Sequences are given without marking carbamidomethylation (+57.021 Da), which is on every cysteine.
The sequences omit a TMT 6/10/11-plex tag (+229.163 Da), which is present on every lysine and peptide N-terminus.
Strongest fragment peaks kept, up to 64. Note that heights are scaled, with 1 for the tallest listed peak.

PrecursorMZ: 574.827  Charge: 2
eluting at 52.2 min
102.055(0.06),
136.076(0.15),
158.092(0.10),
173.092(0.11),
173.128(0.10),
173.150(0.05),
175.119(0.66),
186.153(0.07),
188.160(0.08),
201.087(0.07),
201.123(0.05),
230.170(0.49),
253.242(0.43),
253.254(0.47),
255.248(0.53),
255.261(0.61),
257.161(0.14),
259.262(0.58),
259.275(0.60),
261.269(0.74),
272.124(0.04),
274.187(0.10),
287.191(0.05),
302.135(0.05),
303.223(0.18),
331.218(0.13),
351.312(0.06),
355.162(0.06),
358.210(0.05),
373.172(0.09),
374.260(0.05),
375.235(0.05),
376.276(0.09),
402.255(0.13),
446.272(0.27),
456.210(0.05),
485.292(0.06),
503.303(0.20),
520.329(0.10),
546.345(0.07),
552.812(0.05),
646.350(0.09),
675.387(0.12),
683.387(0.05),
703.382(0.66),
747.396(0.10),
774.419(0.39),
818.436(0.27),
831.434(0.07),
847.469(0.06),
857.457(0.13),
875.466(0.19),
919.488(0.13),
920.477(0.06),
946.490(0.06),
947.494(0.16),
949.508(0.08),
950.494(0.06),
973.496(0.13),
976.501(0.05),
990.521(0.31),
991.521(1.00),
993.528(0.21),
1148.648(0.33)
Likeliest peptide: TATAEATVR (prob. 99%)
Chemical formula: C45[13C]4H86N13[15N]O17; Explained intensity: 41%; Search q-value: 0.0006; Taxon: Mytilus galloprovincialis; Precursor neutral mass: 1147.639 Da; Order not shown by the fragments: A4-E5
Identified fragments: 175.119 -> y1, 274.187 -> y2, 375.235 -> y3, 446.272 -> y4, 646.350 -> y6, 747.396 -> y7, 818.436 -> y8, 331.218 -> b1, 402.255 -> b2, 503.303 -> b3, 703.382 -> b5, 774.419 -> b6, 875.466 -> b7, 158.092 -> y1-17, 257.161 -> y2-17, 358.210 -> y3-17, 485.292 -> b3-18, 857.457 -> b7-18, 303.223 -> a1, 374.260 -> a2, 675.387 -> a5, 847.469 -> a7, 1148.648 -> prec, 272.124 -> AEA internal, 302.135 -> TAE internal, 373.172 -> ATAE internal, 102.055 -> imm. E, 230.170 -> whole tag

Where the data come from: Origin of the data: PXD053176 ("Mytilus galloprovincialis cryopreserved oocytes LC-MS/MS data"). Source organism: Mytilus galloprovincialis. Sample details: material: oocytes; multiplexed conditions: seawater control, DMSO 1.5 M, ethylene glycol 1.5 M, each cryoprotectant with flash freezing or monitored slow freezing; fraction: 2. Enzyme: trypsin. Instrument of acquisition: LTQ Orbitrap Elite.